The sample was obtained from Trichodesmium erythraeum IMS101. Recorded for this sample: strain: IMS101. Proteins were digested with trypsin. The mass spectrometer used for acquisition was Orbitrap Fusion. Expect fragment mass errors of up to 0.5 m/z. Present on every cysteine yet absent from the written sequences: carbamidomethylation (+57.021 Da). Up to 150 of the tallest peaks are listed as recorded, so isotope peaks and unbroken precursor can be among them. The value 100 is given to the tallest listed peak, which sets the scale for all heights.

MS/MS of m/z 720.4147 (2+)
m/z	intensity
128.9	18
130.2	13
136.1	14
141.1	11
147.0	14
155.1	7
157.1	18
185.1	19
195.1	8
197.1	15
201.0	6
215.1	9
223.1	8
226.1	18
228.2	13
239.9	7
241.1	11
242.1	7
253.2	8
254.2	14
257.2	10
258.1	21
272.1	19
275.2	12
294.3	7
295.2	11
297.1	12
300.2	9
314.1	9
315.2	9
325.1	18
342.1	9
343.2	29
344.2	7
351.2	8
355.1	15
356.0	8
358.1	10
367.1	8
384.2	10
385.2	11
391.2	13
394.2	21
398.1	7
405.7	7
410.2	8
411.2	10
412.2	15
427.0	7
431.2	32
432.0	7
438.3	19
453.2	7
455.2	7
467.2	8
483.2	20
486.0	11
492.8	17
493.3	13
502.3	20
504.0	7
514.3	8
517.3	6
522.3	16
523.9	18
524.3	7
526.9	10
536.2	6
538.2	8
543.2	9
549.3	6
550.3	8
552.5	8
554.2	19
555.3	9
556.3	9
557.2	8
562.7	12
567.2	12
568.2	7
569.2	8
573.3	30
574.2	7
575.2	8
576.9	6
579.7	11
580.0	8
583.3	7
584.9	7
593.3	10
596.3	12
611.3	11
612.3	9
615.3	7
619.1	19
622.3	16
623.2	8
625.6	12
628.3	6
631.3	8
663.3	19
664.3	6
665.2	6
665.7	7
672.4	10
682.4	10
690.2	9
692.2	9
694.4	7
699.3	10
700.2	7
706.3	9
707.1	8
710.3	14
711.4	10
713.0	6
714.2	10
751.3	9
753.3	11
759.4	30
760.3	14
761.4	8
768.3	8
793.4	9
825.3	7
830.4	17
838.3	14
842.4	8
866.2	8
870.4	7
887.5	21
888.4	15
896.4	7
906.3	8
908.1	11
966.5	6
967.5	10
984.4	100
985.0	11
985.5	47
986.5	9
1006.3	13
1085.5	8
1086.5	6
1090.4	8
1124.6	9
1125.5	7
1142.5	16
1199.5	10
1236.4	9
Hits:
- LALGTPGASVAAGVQK: 99%
PTMs: none; Molecular formula: C63H110N18O20; Error: +0.3 ppm; Explained intensity: 29%; Bonds covered: 13 of 15; Neutral mass: 1438.815 Da; Specificity: one end was not made by the enzyme; Order not fixed by the main ion series: L1-A2, G13-V14
Peak labels:
147.0  y1
157.1  a2
185.1  b2
257.2  y2-H2O
258.1  y2-NH3
275.2  y2
355.1  b4
431.2  y4
438.3  b5-H2O
492.8  y11++
502.3  y5
556.3  y6-NH3
573.3  y6
574.2  y6 iso1
672.4  y7
759.4  y8
760.3  y8 iso1
768.3  b9
830.4  y9
870.4  y10-NH3
887.5  y10
888.4  y10 iso1
966.5  y11-H2O
967.5  y11-NH3
984.4  y11
1085.5  y12
1086.5  y12 iso1
1124.6  y13-H2O
1142.5  y13